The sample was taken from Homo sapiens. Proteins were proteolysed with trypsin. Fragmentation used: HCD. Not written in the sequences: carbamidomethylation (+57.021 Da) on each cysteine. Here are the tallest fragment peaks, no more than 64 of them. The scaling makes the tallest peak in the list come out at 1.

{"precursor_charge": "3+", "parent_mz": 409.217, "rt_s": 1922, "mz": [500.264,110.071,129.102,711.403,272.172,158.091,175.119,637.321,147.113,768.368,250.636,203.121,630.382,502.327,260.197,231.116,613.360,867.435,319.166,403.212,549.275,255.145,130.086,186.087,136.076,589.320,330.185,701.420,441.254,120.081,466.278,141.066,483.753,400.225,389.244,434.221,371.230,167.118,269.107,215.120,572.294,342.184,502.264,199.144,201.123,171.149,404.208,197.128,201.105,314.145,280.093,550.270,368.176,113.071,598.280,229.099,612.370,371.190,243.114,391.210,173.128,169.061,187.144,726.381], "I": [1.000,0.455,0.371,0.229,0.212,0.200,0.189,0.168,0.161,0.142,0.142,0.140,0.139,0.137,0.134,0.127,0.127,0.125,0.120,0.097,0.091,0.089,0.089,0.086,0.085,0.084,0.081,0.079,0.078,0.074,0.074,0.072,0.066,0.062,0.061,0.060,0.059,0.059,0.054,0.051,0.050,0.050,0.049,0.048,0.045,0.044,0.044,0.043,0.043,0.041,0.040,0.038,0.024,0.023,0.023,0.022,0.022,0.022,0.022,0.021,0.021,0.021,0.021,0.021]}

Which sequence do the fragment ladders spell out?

With a charge of 3+, the precursor at m/z 409.217 amounts to 1224.629 Da as a neutral molecule.

From a start of water plus a proton (19.018), the y ions read from the C-terminal end:
y1 175.119: +156.101 = R
y2 272.172: +97.053 = P
y3 403.212: +131.040 = M
y4 500.264: +97.052 = P
y5 637.321: +137.057 = H
y6 768.368: +131.047 = M
y7 867.435: +99.067 = V
Final y -> MH+: 358.20 = unidentified residues

Stepping through the b ions from the N-terminus, beginning from a proton (1.007):
b(n) 589.320: +588.313 = unidentified residues
b(n) 726.381: +137.061 = H

The steps fix [gap 358.20]VMHPMPR, where a mass stands for residues that they leave open.

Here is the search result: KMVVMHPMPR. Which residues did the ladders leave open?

The gap of 358.20 is KMV, calculated 358.204.
The peptide's calculated mass is 1224.629 Da.

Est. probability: 0.99
Annotated peaks: 500.26 [y(4)]; 110.07 [H immonium]; 272.17 [y(2)]; 158.09 [y(1)-NH3]; 175.12 [y(1)]; 637.32 [y(5)]; 768.37 [y(6)]; 250.64 [y(4)^2]; 203.12 [int. MV-CO]; 231.12 [int. MV]; 867.44 [y(7)]; 319.17 [y(5)^2]; 403.21 [y(3)]; 549.28 [y(9)^2]; 255.15 [y(2)-NH3]; 589.32 [b(5)]; 330.19 [int. MVV]; 441.25 [b(4)-NH3]; 483.75 [y(8)^2]; 434.22 [y(7)^2]; 269.11 [int. MH]; 572.29 [b(5)-NH3]; 342.18 [b(3)-NH3]; 199.14 [int. VV]; 171.15 [int. VV-CO]; 201.11 [int. PM-CO]; 368.18 [int. VMH]; 229.10 [int. PM]; 243.11 [b(2)-NH3]; 726.38 [b(6)]